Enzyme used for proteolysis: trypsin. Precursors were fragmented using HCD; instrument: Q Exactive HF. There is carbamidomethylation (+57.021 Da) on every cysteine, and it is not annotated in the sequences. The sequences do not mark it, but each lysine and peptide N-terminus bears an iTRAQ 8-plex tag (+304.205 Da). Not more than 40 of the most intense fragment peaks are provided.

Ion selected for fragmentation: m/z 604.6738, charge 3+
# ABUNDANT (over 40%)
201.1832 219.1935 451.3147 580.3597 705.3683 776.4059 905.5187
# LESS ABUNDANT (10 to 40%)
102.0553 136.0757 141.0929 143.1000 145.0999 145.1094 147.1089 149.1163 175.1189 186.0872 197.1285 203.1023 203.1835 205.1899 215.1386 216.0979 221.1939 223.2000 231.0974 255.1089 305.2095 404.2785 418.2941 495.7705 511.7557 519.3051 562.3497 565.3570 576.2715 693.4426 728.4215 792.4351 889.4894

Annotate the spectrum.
[(451.3147, "y1"), (580.3597, "y2"), (693.4426, "y3"), (404.2785, "b1"), (519.3051, "b2"), (705.3683, "b4"), (776.4059, "b5"), (889.4894, "b6"), (905.5187, "y5-18"), (562.3497, "a3"), (102.0553, "E immonium"), (305.2095, "intact tag")]

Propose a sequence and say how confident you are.
VDADAITELEK - 0.90

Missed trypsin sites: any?
Missed sites: 0.

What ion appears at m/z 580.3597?
At m/z 580.3597 the ion is y2, which denotes the last 2 residues (EK), charge 1+.